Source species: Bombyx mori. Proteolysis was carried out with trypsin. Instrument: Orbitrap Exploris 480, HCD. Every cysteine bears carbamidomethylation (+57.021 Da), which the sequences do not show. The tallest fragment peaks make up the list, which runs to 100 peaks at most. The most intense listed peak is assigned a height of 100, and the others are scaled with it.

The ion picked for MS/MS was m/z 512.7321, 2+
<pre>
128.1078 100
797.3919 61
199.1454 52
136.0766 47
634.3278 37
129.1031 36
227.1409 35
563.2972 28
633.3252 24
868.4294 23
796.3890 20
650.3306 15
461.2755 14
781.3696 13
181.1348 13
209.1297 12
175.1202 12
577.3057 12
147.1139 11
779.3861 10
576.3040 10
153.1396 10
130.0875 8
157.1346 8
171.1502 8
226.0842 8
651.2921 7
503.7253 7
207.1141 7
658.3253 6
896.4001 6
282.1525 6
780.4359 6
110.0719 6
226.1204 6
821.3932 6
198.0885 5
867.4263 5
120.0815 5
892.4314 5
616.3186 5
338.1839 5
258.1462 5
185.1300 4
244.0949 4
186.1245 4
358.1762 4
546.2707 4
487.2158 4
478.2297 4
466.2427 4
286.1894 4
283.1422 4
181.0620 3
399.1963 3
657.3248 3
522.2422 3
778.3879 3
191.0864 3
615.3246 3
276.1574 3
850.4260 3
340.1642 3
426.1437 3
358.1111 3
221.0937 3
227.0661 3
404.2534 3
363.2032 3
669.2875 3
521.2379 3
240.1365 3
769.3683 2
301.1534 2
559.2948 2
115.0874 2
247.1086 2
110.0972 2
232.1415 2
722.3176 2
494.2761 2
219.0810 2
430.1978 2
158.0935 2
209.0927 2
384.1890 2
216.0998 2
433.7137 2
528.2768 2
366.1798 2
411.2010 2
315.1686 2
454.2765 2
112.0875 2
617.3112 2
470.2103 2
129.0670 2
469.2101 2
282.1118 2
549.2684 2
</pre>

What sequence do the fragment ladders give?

The neutral mass calculated from the precursor m/z 512.7321 and charge 2+ is 1023.450 Da.

y series (read from the C-terminus; start 19.018, water plus a proton):
y1 175.1202: +156.1024 = R
y2 338.1839: +163.0637 = Y
y3 466.2427: +128.0588 = Q
y4 563.2972: +97.0545 = P
y5 650.3306: +87.0334 = S
y6 781.3696: +131.0390 = M
y7 896.4001: +115.0305 = D
Mass difference, last y ion to MH+: 128.06 = Q

The peptide in the match is QDMSPQYR, at 1023.444 Da by calculation.

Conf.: confident, 99%
Matched peaks:
| m/z | ion |
|---|---|
| 112.0875 | imm(R-NH3) |
| 136.0766 | imm(Y) |
| 158.0935 | y1-NH3 |
| 175.1202 | y1 |
| 216.0998 | a2 |
| 226.0842 | b2-H2O |
| 227.0661 | b2-NH3 |
| 244.0949 | b2 |
| 282.1525 | y4++ |
| 338.1839 | y2 |
| 358.1111 | b3-NH3 |
| 466.2427 | y3 |
| 503.7253 | prec-H2O++ |
| 546.2707 | y4-NH3 |
| 563.2972 | y4 |
| 650.3306 | y5 |
| 781.3696 | y6 |
| 896.4001 | y7 |